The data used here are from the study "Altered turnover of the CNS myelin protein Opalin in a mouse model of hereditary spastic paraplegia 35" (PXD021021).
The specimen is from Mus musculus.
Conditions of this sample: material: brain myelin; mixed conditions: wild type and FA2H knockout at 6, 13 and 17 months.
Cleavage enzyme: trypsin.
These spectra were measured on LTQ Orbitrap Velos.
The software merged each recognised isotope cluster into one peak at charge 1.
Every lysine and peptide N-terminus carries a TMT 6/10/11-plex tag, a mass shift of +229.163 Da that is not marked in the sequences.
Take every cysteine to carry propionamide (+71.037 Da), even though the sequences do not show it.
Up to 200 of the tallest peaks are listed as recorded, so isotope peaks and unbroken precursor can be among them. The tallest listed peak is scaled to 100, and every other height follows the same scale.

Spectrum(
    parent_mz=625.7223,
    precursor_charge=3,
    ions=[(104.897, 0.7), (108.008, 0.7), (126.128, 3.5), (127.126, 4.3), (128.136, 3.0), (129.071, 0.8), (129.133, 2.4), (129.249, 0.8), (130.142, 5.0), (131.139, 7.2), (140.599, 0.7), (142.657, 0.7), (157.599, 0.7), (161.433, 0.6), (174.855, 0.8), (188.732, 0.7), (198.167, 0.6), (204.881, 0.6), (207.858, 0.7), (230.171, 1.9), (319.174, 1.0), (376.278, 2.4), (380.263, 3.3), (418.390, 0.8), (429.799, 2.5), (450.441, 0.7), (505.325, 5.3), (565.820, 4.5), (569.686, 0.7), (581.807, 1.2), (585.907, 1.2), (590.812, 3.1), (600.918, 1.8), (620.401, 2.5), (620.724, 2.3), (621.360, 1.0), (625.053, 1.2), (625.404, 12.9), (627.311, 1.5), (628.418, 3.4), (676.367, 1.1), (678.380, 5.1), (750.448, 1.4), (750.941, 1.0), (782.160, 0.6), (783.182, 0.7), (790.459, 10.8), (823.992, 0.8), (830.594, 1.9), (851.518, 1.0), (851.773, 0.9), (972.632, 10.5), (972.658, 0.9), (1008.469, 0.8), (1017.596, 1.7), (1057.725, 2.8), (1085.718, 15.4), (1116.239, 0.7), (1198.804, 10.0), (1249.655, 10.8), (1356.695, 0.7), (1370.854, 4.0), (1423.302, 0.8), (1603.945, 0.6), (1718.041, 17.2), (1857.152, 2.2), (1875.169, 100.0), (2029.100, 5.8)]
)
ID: KATVNLLGDEK - 99%
Modifications: only the fixed ones
Calculated monoisotopic mass: 1874.1445 Da
Precursor mass error: +0.3 ppm
Cleavages seen: 8 of 10
From protein: Receptor expression-enhancing protein (Reep5, G3X8R0)
Protein positions: 176-186
Peak assignments: {"126.128": "tag reporter", "127.126": "tag reporter", "128.136": "tag reporter", "129.133": "tag reporter", "130.142": "tag reporter", "131.139": "tag reporter", "230.171": "whole tag", "376.278": "y1", "380.263": "b3^2", "429.799": "b4^2", "505.325": "y2", "628.418": "b8^2", "750.448": "b10^2", "790.459": "y5", "972.632": "b5", "1017.596": "y7", "1057.725": "a6", "1085.718": "b6", "1198.804": "b7", "1370.854": "b9", "1875.169": "parent"}